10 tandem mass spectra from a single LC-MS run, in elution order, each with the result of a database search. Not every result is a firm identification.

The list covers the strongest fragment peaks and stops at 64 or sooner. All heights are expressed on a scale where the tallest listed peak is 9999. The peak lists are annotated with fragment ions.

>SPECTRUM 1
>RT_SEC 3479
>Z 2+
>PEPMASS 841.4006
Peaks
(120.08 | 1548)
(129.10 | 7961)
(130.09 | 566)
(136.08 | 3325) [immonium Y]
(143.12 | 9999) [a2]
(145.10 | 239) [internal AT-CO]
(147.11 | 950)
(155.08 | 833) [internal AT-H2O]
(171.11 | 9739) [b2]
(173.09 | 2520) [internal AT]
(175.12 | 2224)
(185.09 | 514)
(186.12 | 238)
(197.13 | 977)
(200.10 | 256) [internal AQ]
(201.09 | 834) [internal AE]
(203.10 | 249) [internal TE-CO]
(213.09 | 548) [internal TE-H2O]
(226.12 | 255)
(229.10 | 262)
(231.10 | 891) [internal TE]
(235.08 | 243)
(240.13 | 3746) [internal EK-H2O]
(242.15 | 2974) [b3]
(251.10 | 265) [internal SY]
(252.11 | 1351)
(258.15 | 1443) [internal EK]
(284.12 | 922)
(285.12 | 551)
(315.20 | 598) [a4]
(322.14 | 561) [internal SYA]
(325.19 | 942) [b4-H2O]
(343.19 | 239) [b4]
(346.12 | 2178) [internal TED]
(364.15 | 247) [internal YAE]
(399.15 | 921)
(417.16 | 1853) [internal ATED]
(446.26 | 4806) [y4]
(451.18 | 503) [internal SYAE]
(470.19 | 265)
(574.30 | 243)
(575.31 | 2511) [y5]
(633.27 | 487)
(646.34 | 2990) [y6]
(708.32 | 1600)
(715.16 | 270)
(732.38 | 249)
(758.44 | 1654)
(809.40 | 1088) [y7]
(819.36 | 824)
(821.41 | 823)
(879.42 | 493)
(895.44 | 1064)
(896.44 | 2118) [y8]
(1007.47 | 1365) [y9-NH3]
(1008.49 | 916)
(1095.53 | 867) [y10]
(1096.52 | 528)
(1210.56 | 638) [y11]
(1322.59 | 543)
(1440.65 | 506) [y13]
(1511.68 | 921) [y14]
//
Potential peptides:
1. AVATEDAQSYAEKEGL (prob. 99%)
Mods: none; Theoretical neutral mass: 1680.7843 Da; Error: +1.4 ppm; Residues the ladder does not order: A1-V2, A7-Q8, K13-L16

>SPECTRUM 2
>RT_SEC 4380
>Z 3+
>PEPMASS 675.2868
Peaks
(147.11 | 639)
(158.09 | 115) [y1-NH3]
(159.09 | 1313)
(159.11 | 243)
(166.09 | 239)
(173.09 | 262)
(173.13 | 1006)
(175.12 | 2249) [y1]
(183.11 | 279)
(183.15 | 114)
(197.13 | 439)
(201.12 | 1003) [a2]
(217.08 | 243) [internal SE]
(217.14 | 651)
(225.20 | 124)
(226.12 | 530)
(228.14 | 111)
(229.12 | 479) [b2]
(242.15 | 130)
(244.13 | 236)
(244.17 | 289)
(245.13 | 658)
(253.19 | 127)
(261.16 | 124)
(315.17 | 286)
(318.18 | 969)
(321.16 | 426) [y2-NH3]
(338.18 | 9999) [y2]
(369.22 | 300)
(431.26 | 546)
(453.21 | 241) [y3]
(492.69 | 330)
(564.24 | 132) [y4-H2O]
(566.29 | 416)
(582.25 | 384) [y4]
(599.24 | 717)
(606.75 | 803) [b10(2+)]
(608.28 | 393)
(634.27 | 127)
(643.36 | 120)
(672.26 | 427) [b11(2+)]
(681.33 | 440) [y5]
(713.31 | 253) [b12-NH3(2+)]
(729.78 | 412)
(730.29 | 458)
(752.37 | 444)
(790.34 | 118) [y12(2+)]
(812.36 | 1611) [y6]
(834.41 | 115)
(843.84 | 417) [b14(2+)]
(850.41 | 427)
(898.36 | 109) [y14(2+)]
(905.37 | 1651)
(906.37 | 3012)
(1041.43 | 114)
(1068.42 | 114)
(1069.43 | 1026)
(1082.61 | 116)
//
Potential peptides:
1. LDSELKNMQDMVEDYR, carrying a potassium ion in place of a proton (+37.956 Da) at an undetermined site (prob. 90%)

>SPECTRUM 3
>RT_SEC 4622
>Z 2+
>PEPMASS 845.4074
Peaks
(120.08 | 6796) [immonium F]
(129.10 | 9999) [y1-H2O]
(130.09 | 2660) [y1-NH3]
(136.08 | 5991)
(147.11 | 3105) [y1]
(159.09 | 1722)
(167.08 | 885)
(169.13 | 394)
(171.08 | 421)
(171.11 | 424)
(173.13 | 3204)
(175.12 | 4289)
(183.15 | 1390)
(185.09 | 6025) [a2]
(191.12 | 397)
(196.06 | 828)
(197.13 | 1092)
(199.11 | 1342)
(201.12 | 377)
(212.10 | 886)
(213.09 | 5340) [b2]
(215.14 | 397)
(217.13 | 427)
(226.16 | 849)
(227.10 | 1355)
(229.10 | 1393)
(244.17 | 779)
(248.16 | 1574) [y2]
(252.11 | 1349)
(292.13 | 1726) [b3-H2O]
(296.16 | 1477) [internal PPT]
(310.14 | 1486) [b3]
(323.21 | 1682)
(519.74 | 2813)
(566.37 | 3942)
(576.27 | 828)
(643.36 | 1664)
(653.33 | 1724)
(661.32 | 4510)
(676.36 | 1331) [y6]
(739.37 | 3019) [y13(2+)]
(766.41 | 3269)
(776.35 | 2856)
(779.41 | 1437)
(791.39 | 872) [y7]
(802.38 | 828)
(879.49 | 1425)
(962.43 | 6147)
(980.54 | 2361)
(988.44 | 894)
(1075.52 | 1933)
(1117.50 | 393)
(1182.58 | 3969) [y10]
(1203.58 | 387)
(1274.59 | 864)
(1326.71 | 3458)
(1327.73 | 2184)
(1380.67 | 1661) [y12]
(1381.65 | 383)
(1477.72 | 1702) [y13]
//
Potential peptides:
1. DPPPTPFFDADELTK (prob. 99%)
Mods: none; Theoretical neutral mass: 1688.7934 Da; Error: +4.1 ppm; Residues the ladder does not order: D1-P2, P4-T5, P6-F8, A10-L13

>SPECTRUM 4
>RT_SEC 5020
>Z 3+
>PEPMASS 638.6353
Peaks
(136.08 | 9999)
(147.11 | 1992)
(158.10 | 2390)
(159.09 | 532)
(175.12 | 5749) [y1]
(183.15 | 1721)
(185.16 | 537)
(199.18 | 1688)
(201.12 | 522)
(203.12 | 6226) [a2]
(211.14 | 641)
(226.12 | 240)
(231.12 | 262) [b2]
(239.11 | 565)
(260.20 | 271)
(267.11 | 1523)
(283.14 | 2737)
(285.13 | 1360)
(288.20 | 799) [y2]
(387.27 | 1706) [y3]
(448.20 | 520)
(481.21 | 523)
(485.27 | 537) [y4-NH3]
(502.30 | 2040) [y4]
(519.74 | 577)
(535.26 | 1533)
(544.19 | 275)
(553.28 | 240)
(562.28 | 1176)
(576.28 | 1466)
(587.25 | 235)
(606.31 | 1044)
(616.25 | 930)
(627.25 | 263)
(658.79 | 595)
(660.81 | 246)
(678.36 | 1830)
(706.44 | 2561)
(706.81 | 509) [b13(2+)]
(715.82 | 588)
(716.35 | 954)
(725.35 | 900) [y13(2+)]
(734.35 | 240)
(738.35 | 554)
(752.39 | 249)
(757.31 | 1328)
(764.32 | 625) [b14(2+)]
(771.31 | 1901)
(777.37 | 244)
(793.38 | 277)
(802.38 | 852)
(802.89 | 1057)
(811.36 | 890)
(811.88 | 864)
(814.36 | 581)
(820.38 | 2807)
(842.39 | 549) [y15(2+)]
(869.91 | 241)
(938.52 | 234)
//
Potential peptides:
1. MVSFAGLPHFTADDVLR, carrying a calcium ion in place of two protons (+37.947 Da) at an undetermined site (prob. 40%)

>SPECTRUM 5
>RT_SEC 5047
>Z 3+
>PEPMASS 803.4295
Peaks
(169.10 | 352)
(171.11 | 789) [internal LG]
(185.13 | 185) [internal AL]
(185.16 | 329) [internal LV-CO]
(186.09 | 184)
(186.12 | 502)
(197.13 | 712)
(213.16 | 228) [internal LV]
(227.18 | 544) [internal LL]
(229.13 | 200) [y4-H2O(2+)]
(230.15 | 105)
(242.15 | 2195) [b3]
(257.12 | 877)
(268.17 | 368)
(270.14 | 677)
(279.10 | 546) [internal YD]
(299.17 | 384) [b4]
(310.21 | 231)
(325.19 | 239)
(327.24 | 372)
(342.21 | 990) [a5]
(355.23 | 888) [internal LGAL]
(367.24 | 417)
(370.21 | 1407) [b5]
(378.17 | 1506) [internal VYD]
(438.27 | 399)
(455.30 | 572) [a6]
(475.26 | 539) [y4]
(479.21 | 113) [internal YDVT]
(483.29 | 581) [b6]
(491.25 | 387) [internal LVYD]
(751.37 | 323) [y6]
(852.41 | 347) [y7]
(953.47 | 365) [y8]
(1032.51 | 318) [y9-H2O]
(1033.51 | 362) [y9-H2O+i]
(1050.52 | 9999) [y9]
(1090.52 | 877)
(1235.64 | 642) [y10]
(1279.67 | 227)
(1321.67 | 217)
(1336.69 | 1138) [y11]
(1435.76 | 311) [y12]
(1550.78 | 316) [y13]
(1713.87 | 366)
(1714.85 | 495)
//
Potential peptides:
1. GALGALLVYDVTK(cam)PTTFENVSR (prob. 90%)
Mods: carbamidomethylation on K13; Theoretical neutral mass: 2407.2747 Da; Error: -3.3 ppm; Residues the ladder does not order: G1-L3, L7-Y9, F17-E18, N19-R22

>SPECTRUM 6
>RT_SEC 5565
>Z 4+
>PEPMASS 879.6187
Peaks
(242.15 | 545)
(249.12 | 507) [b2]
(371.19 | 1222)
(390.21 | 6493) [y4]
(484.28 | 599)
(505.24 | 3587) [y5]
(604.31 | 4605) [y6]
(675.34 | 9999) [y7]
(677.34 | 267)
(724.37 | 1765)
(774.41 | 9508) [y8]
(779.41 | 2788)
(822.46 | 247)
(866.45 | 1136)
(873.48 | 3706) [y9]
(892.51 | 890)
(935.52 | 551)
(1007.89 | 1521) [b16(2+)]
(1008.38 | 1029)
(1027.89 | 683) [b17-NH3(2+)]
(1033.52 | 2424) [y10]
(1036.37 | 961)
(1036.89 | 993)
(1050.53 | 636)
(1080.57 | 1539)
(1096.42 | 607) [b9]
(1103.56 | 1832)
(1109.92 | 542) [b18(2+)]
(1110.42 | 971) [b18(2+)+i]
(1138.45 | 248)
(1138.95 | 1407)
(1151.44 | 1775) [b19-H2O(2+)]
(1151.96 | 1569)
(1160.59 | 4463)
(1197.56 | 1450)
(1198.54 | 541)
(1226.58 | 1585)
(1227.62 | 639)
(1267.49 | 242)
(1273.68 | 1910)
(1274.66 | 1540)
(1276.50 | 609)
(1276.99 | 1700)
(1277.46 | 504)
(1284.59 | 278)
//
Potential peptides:
1. FTYNC(cam)DGHTFNYLVEDGFTYC(cam)VVAVDSAGR, carrying a calcium ion in place of two protons (+37.947 Da) at an undetermined site (prob. 40%)

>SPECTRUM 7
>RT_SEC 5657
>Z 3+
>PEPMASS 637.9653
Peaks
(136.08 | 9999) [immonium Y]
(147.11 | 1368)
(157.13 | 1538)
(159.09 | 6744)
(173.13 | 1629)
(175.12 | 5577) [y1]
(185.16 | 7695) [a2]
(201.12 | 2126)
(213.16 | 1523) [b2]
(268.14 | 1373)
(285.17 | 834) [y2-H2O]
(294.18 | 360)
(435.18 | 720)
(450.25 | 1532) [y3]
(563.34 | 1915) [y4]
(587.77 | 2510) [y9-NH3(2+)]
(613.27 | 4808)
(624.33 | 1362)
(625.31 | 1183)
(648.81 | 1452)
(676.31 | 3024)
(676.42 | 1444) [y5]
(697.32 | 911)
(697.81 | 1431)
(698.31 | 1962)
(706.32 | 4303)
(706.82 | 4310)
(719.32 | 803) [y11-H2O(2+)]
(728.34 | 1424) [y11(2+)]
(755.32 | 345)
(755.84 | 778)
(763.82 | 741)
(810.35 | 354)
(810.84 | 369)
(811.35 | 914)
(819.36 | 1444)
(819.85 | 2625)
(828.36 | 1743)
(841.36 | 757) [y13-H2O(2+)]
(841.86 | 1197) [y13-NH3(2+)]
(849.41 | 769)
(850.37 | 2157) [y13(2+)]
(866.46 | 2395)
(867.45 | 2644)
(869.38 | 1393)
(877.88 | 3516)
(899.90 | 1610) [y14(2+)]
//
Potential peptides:
1. IVEDYTNYAELLFQR, carrying a calcium ion in place of two protons (+37.947 Da) at an undetermined site (prob. 90%)

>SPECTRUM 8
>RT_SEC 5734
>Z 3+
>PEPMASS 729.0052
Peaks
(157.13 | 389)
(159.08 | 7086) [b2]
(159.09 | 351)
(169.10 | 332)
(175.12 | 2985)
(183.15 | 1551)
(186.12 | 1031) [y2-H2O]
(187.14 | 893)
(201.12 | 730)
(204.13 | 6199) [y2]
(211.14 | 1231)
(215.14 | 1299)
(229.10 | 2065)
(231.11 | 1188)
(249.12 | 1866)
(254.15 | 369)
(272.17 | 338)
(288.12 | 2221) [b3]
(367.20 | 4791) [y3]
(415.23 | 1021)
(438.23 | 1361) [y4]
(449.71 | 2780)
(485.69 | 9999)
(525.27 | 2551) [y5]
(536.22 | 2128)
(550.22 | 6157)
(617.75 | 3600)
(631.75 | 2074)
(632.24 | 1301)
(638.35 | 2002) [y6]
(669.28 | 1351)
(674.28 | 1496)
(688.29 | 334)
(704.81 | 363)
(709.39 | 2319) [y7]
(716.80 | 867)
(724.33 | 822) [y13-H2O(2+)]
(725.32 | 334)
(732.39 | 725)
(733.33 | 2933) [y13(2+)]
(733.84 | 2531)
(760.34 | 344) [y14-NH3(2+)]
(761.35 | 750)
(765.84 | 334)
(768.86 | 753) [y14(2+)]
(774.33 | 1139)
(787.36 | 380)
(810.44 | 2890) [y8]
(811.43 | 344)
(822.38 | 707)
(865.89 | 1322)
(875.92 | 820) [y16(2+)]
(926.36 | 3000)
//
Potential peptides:
1. SAEFTLAPDEYITALSAYGK plus a calcium ion in place of two protons (+37.947 Da), site not determined (prob. 90%)

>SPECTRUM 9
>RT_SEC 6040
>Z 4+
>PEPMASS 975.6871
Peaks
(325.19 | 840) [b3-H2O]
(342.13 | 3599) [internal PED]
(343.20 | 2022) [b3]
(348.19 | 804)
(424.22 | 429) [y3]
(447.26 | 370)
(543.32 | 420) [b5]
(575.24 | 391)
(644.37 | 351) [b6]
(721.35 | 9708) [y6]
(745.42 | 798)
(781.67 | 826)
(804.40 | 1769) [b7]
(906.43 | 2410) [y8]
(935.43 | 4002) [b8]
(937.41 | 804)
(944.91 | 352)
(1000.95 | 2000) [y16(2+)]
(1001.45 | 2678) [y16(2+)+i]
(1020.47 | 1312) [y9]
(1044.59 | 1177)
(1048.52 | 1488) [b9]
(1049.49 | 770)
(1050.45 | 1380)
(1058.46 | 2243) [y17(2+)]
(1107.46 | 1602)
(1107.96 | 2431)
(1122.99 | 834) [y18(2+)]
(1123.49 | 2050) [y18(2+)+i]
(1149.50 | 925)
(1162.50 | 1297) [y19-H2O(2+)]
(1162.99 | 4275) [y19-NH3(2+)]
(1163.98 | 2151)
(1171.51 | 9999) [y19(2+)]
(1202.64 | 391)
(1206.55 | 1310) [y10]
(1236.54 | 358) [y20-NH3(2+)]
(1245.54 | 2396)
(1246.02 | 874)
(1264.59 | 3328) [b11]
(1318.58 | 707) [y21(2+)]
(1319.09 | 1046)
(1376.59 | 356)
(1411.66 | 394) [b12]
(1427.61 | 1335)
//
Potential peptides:
1. DKVSLTC(cam)MITDFFPEDITVEWQWNGQPAENYK + a calcium ion in place of two protons (+37.947 Da) (site open) (prob. 90%)

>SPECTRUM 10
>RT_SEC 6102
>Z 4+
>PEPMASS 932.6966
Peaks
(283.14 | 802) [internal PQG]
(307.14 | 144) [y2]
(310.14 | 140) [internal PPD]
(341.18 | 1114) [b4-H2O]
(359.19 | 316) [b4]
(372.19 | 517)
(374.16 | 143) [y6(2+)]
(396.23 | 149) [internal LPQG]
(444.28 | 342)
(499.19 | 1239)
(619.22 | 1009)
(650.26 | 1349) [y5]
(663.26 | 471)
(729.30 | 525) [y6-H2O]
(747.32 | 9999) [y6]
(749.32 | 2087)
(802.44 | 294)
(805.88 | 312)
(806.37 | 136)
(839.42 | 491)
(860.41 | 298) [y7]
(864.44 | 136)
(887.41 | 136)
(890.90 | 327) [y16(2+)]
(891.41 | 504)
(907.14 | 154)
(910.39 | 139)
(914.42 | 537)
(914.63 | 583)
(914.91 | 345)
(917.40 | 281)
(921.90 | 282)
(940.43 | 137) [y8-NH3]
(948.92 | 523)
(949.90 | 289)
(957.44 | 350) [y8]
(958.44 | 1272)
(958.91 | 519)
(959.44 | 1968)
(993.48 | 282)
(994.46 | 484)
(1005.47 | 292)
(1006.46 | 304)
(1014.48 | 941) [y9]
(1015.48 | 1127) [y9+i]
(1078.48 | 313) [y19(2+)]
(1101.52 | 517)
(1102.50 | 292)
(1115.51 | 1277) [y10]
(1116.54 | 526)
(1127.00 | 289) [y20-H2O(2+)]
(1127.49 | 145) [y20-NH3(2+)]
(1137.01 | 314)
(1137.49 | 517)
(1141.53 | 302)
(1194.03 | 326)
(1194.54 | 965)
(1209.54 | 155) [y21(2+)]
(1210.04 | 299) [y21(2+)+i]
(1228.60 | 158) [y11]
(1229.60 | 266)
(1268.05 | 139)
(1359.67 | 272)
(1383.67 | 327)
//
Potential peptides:
1. LTGSLPQGLGSLADFDFIDASENLLTGPIPPDMC(cam)K + a potassium ion in place of a proton (+37.956 Da) (site open) (prob. 40%)

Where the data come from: The biological material was derived from Arabidopsis thaliana. Experimental condition: strain: Col-0; material: roots; treatment: naphthyl acetic acid; dose: 5 µM; time: 3 days after treatment (17 days growth); medium: 0.3x Murashige and Skoog, 1% sucrose, liquid; extract: anti-GFP co-immunoprecipitation of crosslinked microsomes. Digestion: trypsin. MS used: Q Exactive.